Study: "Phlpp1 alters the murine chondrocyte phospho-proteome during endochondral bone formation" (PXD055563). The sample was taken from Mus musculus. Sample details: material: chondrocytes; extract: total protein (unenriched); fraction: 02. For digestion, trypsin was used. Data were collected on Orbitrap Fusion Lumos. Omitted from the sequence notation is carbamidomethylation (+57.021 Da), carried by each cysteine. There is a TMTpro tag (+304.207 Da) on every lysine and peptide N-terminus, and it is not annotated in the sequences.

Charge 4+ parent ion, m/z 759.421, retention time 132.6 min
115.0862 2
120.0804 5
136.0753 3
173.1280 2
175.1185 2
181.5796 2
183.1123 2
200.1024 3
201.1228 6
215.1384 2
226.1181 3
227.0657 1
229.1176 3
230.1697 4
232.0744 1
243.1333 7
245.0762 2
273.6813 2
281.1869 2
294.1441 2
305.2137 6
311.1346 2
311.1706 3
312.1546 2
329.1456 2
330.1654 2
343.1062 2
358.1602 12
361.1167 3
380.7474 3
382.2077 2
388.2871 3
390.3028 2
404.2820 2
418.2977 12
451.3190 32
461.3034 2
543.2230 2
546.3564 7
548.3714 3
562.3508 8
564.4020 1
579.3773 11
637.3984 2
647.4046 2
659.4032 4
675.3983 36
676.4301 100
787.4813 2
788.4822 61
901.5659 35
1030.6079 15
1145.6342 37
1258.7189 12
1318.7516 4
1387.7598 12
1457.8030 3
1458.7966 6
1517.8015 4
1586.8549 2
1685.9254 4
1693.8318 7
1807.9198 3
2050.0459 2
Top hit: IQEIIEDLEAQVTVECAIPQK
Estimated probability: 99%
Mods: only the fixed ones | Chemical formula: C121[13C]14H226N28[15N]4O43S | Calculated mass: 3033.6553 Da | Cleavages seen: 15 of 20 | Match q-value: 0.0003 | Source protein: Vigilin (Hdlbp, Q8VDJ3) | Position in protein: 863-883 | Stretches of unproven order: T13-I18
Fragment matches: 173.1280 int. VT-CO | 183.1123 int. VT-H2O | 200.1024 int. AQ | 201.1228 int. VT | 215.1384 int. EI-CO | 226.1181 int. PQ | 227.0657 int. ED-H2O | 229.1176 int. DL | 232.0744 int. CA | 243.1333 int. EI | 245.0762 int. ED | 305.2137 intact tag | 311.1346 int. EAQ-H2O | 312.1546 int. TVE-H2O | 329.1456 int. EAQ | 330.1654 int. TVE | 343.1062 int. ECA-H2O | 358.1602 int. IED | 361.1167 int. ECA | 390.3028 a1 | 418.2977 b1 | 451.3190 y1 | 546.3564 b2 | 562.3508 y2-NH3 | 579.3773 y2 | 647.4046 a3 | 659.4032 y3-NH3 | 675.3983 b3 | 676.4301 y3 | 788.4822 b4 | 901.5659 b5 | 1030.6079 b6 | 1145.6342 b7 | 1258.7189 b8 | 1387.7598 b9 | 1458.7966 b10 | 1586.8549 b11 | 1685.9254 b12